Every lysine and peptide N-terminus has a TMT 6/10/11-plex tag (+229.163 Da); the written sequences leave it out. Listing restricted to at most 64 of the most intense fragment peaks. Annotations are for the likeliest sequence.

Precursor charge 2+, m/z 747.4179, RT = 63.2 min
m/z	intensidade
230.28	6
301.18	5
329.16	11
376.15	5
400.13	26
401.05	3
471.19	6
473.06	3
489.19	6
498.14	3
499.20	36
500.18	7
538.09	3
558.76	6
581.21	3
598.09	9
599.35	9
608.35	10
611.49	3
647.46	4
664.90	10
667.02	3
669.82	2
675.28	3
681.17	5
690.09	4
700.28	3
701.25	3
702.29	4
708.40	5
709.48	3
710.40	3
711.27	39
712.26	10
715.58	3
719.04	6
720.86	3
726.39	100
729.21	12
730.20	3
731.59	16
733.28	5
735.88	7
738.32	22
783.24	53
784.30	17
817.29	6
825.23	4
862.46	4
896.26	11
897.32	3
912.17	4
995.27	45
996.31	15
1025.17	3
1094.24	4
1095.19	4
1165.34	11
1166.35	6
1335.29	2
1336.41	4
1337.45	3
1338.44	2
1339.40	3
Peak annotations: 301.18 is a1+, 329.16 is b1+, 400.13 is b2+, 401.05 is b2+ isotope, 471.19 is a3+, 498.14 is y10++, 499.20 is b3+, 500.18 is b3+ isotope, 581.21 is y6-NH3+, 598.09 is y6+, 711.27 is b5+, 712.26 is b5+ isotope, 726.39 is y7+, 738.32 is precursor-H2O++, 783.24 is y8+, 784.30 is y8+ isotope, 896.26 is b7+, 897.32 is b7+ isotope, 995.27 is y10+, 996.31 is y10+ isotope, 1165.34 is y12+, 1166.35 is y12+ isotope
Proposed peptide: VAVPN[+0.9840]GQPPSAAR
Posterior probability: 0.95
Theoretical neutral mass: 1492.8201 Da
Precursor error: +0.8 ppm
Share of listed intensity explained: 68%
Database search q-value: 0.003
From protein: Trinucleotide repeat-containing gene 6B protein (TNRC6B, Q9UPQ9)
Position in protein: 73-85
Order not fixed by the main ion series: P4-N5, P8-R13

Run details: Sample origin: Homo sapiens. Conditions of this sample: strain: WM3918; material: melanoma cells; genotype: CRKL overexpression; extract: anti-V5 immunoprecipitation; multiplexed groups: V5-tagged CRKL bait (6 replicates) and untagged CRKL control (5 replicates). Proteins were subjected to digestion with trypsin. Instrument: Orbitrap Fusion Lumos (fragmentation by CID). Fragments were measured at unit resolution, so match them within 0.5 m/z.